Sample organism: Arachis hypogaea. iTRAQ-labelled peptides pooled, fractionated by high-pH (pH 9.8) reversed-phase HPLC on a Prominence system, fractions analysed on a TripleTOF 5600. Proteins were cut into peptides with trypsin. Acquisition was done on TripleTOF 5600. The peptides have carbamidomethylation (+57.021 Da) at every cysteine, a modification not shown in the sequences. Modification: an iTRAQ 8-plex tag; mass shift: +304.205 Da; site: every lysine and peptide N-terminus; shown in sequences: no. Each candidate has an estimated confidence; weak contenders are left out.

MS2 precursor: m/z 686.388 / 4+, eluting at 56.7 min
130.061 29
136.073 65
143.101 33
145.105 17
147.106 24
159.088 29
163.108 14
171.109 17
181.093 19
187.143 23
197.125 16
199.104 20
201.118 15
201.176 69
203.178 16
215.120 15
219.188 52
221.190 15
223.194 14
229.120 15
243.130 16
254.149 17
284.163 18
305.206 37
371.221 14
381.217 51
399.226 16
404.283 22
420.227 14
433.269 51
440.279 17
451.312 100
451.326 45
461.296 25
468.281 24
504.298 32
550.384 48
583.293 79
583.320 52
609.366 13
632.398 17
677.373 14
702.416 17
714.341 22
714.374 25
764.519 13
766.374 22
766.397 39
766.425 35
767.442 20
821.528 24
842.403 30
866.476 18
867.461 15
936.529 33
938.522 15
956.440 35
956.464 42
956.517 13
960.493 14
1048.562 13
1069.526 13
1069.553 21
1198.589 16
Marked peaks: 451.312 y1, 550.384 y2, 764.519 y4, 821.528 y5, 468.281 b1, 583.293 b2, 714.341 b3, 842.403 b4, 956.440 b5, 1069.526 b6, 1198.589 b7, 440.279 a1, 399.226 int(PTIS), 136.073 immonium Y
Top candidate: YDMQNLEVPTISILGTLVK
Probability: 0.99
Runners-up: none
PTMs: only the fixed ones; Elemental formula: C110[13C]14H208N28[15N]2O36S; Monoisotopic mass: 2741.5499 Da; Explained intensity: 29%; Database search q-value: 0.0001